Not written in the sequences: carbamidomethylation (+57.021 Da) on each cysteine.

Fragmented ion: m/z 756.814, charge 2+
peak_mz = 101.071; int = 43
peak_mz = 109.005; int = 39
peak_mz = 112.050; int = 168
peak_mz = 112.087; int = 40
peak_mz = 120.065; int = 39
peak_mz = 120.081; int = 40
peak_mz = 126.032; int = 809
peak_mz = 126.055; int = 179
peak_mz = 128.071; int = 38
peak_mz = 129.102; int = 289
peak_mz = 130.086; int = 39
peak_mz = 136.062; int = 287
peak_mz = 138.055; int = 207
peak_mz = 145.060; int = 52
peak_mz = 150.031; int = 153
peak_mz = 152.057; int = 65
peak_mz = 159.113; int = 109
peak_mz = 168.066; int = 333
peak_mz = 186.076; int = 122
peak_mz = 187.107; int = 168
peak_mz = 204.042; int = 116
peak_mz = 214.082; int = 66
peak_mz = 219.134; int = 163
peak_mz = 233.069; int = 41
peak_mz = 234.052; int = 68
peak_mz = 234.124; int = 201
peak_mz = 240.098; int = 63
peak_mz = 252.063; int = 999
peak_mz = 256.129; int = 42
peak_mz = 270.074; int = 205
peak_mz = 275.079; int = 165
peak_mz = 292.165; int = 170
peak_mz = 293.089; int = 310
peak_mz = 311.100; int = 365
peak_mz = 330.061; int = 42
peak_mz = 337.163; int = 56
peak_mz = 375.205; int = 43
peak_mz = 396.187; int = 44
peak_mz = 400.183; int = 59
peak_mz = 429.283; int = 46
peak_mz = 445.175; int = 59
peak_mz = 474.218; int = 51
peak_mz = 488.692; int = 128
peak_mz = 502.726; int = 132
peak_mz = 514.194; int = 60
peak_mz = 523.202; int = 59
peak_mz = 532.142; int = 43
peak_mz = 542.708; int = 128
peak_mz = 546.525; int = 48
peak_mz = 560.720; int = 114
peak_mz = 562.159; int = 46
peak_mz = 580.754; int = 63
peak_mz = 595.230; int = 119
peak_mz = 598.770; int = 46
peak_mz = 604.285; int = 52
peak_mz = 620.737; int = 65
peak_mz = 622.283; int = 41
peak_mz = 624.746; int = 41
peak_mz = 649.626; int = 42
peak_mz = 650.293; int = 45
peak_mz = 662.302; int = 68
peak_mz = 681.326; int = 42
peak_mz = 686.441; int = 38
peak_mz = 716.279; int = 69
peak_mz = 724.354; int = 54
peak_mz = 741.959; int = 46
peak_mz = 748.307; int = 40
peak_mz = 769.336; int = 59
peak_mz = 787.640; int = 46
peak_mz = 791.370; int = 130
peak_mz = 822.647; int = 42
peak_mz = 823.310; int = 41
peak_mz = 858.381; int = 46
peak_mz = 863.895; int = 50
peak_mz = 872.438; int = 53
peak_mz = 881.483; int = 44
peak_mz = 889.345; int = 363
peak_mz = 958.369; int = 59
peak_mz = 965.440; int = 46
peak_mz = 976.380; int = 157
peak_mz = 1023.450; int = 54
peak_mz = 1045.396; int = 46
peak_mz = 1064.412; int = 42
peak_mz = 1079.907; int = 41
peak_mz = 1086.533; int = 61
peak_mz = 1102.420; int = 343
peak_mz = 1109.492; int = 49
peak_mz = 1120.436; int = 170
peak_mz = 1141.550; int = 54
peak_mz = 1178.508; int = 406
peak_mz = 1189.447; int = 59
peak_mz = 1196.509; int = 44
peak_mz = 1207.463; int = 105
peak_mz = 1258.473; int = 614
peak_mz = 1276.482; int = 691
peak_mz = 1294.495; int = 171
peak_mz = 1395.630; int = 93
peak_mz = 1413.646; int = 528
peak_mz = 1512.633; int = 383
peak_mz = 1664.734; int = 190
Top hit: KYT[Phospho]SSGGQSSGSSVT
Certainty: high
PTMs: phosphorylation on T3
Chemical formula: C57H94N17O29P
Calculated monoisotopic mass: 1511.6141 Da
Cleavages seen: 7 of 14
Neutral mass: 1511.613 Da
Termini: one end was not made by the enzyme
Peaks accounted for: 1276.482 -> b13-H2O; 889.345 -> b8; 1102.420 -> b11-H2O; 1294.495 -> b13; 1120.436 -> b11; 292.165 -> b2; 219.134 -> y2; 976.380 -> b9; 791.370 -> b8-H3PO4; 488.692 -> b9^2; 595.230 -> b12-H2O^2; 560.720 -> b11^2; 1207.463 -> b12; 523.202 -> b10-H2O^2; 1189.447 -> b12-H2O; 445.175 -> b8^2; 958.369 -> b9-H2O; 1109.492 -> b12-H3PO4; 965.440 -> b10-H3PO4; 1045.396 -> b10-H2O; 1196.509 -> b13-H3PO4; 396.187 -> b8-H3PO4^2; 375.205 -> b3-H3PO4; 101.071 -> imm Q; 748.307 -> parent-NH3^2; 120.065 -> y1

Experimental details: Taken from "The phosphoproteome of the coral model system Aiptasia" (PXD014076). organism=Exaiptasia diaphana. The sample: material: whole anemones; extract: TiO2 phosphopeptide enrichment after high pH fractionation. Protein cleavage by trypsin. Charge deconvolution was applied to those fragments whose charge was readable.